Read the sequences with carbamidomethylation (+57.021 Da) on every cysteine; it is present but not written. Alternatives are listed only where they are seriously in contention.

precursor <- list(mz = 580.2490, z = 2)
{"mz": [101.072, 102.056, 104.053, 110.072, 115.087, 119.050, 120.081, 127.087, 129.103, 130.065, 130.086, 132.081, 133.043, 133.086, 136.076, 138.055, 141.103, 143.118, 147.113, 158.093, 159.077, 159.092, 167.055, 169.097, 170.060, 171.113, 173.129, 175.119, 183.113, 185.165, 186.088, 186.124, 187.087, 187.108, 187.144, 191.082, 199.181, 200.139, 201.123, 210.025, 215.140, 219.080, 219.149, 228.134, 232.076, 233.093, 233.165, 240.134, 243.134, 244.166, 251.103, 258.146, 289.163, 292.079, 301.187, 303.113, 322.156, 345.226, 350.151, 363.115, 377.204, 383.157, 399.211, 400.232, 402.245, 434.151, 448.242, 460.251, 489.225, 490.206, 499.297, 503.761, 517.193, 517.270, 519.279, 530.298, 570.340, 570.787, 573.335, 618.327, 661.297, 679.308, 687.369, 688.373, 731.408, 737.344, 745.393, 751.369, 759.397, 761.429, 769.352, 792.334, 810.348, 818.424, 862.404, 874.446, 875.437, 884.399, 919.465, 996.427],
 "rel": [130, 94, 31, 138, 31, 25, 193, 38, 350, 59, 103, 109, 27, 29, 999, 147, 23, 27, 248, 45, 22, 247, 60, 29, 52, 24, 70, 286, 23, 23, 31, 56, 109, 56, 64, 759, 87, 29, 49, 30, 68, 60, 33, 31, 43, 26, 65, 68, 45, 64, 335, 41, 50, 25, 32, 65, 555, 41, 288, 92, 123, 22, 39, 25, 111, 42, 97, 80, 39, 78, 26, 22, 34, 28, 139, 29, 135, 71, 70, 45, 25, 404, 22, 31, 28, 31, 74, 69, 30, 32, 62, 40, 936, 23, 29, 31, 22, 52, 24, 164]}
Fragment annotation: 102.056 E immonium, 104.053 M immonium, 129.103 y1-H2O+, 130.086 y1-NH3+, 133.043 C(cam) immonium, 136.076 Y immonium, 147.113 y1+, 159.092 W immonium, 232.076 int. CA, 258.146 y2-H2O+, 292.079 int. MC, 303.113 int. CAA, 322.156 a2+, 350.151 b2+, 363.115 int. MCA, 377.204 y3+, 434.151 int. MCAA, 448.242 y4+, 490.206 y8-NH3++, 519.279 y5+, 661.297 y6-H2O+, 679.308 y6+, 792.334 y7-H2O+, 810.348 y7+, 996.427 y8+
Call: YWMCAATEK
How sure: 0.99
PTMs: only the fixed ones | Theoretical neutral mass: 1158.4838 Da | Error: -0.3 ppm | Cleavages seen: 7 of 8 | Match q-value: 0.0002 | Protein match: Small ribosomal subunit protein RACK1 (P69103) | Position in protein: 250-258 | Protein's organism: Trypanosoma brucei | Precursor neutral mass: 1158.483 Da | Order not shown by the fragments: T7-E8

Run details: Sample origin: Trypanosoma brucei. Sample conditions: material: cells; time: bloodstream form. The peptides come from proteins digested with trypsin. The mass spectrometer used for acquisition was Q Exactive. Charge deconvolution was applied to those fragments whose charge was readable.